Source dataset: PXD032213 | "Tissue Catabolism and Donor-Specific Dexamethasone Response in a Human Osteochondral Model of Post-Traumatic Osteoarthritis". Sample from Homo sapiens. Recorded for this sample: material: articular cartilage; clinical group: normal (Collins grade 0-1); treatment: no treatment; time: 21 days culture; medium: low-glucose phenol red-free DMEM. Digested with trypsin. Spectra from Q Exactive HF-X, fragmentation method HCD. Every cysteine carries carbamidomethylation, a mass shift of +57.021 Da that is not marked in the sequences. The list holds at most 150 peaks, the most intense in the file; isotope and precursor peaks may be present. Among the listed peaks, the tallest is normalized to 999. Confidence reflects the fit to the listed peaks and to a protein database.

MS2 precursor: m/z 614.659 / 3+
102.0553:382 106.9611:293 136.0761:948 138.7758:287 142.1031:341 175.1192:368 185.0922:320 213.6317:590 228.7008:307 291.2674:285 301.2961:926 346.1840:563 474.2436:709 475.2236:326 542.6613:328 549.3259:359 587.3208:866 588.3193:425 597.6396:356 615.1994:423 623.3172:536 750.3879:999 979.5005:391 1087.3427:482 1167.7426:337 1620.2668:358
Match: PPVNTNLENLYLQGNR
ID confidence: fairly high, 90%
Other contenders: none close
Modifications: none; Chemical formula: C80H128N24O26; Theoretical neutral mass: 1840.9432 Da; Share of listed intensity explained: 46%; Cleavages seen: 6 of 15; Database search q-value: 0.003; Observed mass: 1840.955 Da
Peak assignments:
| m/z | ion |
|---|---|
| 102.0553 | imm. E |
| 136.0761 | imm. Y |
| 175.1192 | y1 |
| 346.1840 | y3 |
| 474.2436 | y4 |
| 587.3208 | y5 |
| 588.3193 | y5 M+1 |
| 623.3172 | b6 |
| 750.3879 | y6 |